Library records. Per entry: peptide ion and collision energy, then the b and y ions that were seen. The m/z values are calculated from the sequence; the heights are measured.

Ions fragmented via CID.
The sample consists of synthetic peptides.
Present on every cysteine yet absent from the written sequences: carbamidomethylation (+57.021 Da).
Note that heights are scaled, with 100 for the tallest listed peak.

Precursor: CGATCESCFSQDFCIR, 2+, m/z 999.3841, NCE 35
```text
289.096 [2] <b3>
390.144 [5] <b4>
448.234 [20] <y3>
536.748 [4] <y8++>
550.175 [7] <b5>
595.302 [33] <y4>
660.279 [4] <y10++>
679.217 [27] <b6>
710.329 [51] <y5>
724.800 [4] <y11++>
766.249 [9] <b7>
804.816 [18] <y12++>
838.388 [33] <y6>
855.339 [24] <y13++>
890.858 [20] <y14++>
919.369 [7] <y15++>
925.420 [100] <y7>
926.280 [16] <b8>
1072.488 [38] <y8>
1073.349 [18] <b9>
1160.380 [4] <b10>
1232.519 [25] <y9>
1288.439 [9] <b11>
1319.551 [82] <y10>
1403.466 [20] <b12>
1448.593 [27] <y11>
1550.534 [11] <b13>
1608.624 [27] <y12>
1709.672 [15] <y13>
1710.565 [5] <b14>
1823.649 [5] <b15>
```

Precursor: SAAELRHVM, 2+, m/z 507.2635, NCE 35
```text
150.058 [2] <y1>
159.076 [3] <b2>
230.114 [5] <b3>
249.127 [9] <y2>
314.674 [4] <b6++>
328.189 [3] <y5++>
359.156 [5] <b4>
383.204 [53] <b7++>
386.186 [5] <y3>
392.710 [6] <y6++>
428.229 [44] <y7++>
432.738 [100] <b8++>
463.747 [10] <y8++>
472.240 [4] <b5>
542.287 [13] <y4>
628.341 [13] <b6>
655.371 [21] <y5>
765.400 [52] <b7>
784.413 [11] <y6>
855.451 [14] <y7>
864.469 [4] <b8>
```

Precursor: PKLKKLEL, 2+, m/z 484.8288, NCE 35
```text
226.155 [41] <b2>
251.665 [1] <y4++>
261.145 [3] <y2>
339.239 [22] <b3>
354.760 [8] <b6++>
372.255 [3] <y6++>
374.229 [3] <y3>
419.281 [99] <b7++>
436.302 [38] <y7++>
467.334 [38] <b4>
502.324 [20] <y4>
595.429 [14] <b5>
630.419 [31] <y5>
708.513 [20] <b6>
743.503 [100] <y6>
837.556 [8] <b7>
871.598 [8] <y7>
```

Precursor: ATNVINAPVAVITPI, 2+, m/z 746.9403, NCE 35
```text
229.155 [36] <y2>
330.202 [22] <y3>
386.203 [11] <b4>
443.286 [9] <y4>
499.287 [11] <b5>
542.355 [11] <y5>
613.392 [28] <y6>
684.367 [35] <b7>
712.460 [8] <y7>
781.420 [2] <b8>
809.513 [49] <y8>
880.489 [32] <b9>
951.526 [13] <b10>
994.593 [21] <y10>
1050.594 [29] <b11>
1107.677 [17] <y11>
1163.678 [50] <b12>
1264.726 [100] <b13>
```

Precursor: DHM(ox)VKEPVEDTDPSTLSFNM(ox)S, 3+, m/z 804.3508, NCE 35
```text
253.093 [3] <b2>
314.150 [2] <b5++>
367.128 [8] <y3>
400.129 [2] <b3>
427.197 [1] <b7++>
476.731 [3] <b8++>
499.197 [5] <b4>
514.197 [9] <y4>
541.253 [6] <b9++>
598.766 [3] <b10++>
601.229 [39] <y5>
627.292 [10] <b5>
649.290 [12] <b11++>
706.804 [100] <b12++>
714.313 [18] <y6>
755.330 [18] <b13++>
756.334 [5] <b6>
815.360 [3] <y7>
849.370 [20] <b15++>
853.387 [2] <b7>
902.392 [3] <y8>
905.912 [73] <b16++>
949.428 [42] <b17++>
952.456 [2] <b8>
956.928 [7] <y17++>
999.445 [26] <y9>
1006.462 [3] <y18++>
1022.962 [18] <b18++>
1079.984 [67] <b19++>
1081.498 [26] <b9>
1114.472 [5] <y10>
1148.509 [3] <y20++>
1153.501 [6] <b20++>
1215.520 [1] <y11>
1330.547 [2] <y12>
1412.600 [2] <b12>
```

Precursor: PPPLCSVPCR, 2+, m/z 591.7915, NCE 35
```text
195.113 [1] <b2>
389.670 [1] <y6++>
405.250 [1] <b4>
432.202 [10] <y3>
494.739 [27] <y8++>
531.271 [2] <y4>
543.265 [100] <y9++>
565.280 [2] <b5>
618.303 [6] <y5>
751.381 [3] <b7>
778.333 [12] <y6>
891.418 [2] <y7>
988.470 [20] <y8>
1008.464 [2] <b9>
1085.523 [2] <y9>
```

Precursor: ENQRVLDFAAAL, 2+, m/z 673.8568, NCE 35
```text
203.139 [8] <y2>
244.093 [2] <b2>
274.176 [3] <y3>
345.213 [4] <y4>
428.220 [30] <b7++>
488.285 [7] <y9++>
492.282 [7] <y5>
501.754 [12] <b8++>
528.253 [19] <b4>
537.272 [17] <b9++>
552.314 [7] <y10++>
572.791 [63] <b10++>
607.309 [18] <y6>
608.309 [100] <b11++>
609.336 [66] <y11++>
627.321 [8] <b5>
720.393 [2] <y7>
740.405 [12] <b6>
819.461 [2] <y8>
855.432 [9] <b7>
1002.500 [15] <b8>
1073.537 [16] <b9>
1103.621 [4] <y10>
1144.575 [26] <b10>
1215.612 [2] <b11>
```

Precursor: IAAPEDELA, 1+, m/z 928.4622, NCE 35
```text
482.261 [2] <b5>
597.288 [6] <b6>
673.304 [100] <y6>
726.330 [38] <b7>
744.341 [50] <y7>
815.378 [1] <y8>
839.415 [82] <b8>
```

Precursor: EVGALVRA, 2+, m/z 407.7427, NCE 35
```text
229.118 [11] <b2>
229.658 [2] <y4++>
246.156 [52] <y2>
293.687 [15] <y6++>
345.224 [69] <y3>
357.177 [7] <b4>
363.219 [13] <b7++>
458.309 [100] <y4>
470.261 [5] <b5>
529.346 [3] <y5>
586.367 [33] <y6>
```

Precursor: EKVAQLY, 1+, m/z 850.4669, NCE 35
```text
258.145 [4] <b2>
295.165 [4] <y2>
357.213 [11] <b3>
423.224 [6] <y3>
428.250 [8] <b4>
494.261 [7] <y4>
556.309 [19] <b5>
593.329 [8] <y5>
669.393 [100] <b6>
721.424 [6] <y6>
```

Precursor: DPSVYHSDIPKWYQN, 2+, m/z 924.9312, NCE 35
```text
424.183 [1] <y3>
562.251 [3] <b5>
610.262 [2] <y4>
699.310 [3] <b6>
725.841 [2] <y11++>
738.357 [1] <y5>
775.375 [1] <y12++>
786.342 [5] <b7>
794.875 [1] <b13++>
818.891 [11] <y13++>
835.410 [26] <y6>
858.904 [19] <b14++>
867.418 [100] <y14++>
901.369 [8] <b8>
948.494 [7] <y7>
1014.453 [22] <b9>
1063.521 [2] <y8>
1150.553 [6] <y9>
1239.600 [2] <b11>
1287.612 [5] <y10>
1425.680 [2] <b12>
1450.675 [2] <y11>
1588.743 [2] <b13>
```

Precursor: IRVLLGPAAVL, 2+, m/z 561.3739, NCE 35
```text
231.170 [5] <y2>
270.192 [1] <b2>
410.774 [2] <b8++>
446.292 [42] <b9++>
470.297 [2] <y5>
482.345 [29] <b4>
495.827 [100] <b10++>
527.319 [8] <y6>
595.429 [10] <b5>
640.403 [3] <y7>
652.450 [3] <b6>
820.540 [4] <b8>
852.555 [2] <y9>
891.577 [24] <b9>
990.646 [4] <b10>
```

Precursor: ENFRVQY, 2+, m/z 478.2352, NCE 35
```text
182.081 [100] <y1>
244.093 [4] <b2>
283.158 [4] <y4++>
310.140 [19] <y2>
323.669 [2] <b5++>
387.698 [33] <b6++>
391.161 [2] <b3>
409.208 [16] <y3>
413.714 [6] <y6++>
547.262 [3] <b4>
565.309 [10] <y4>
646.331 [12] <b5>
712.378 [39] <y5>
774.389 [46] <b6>
```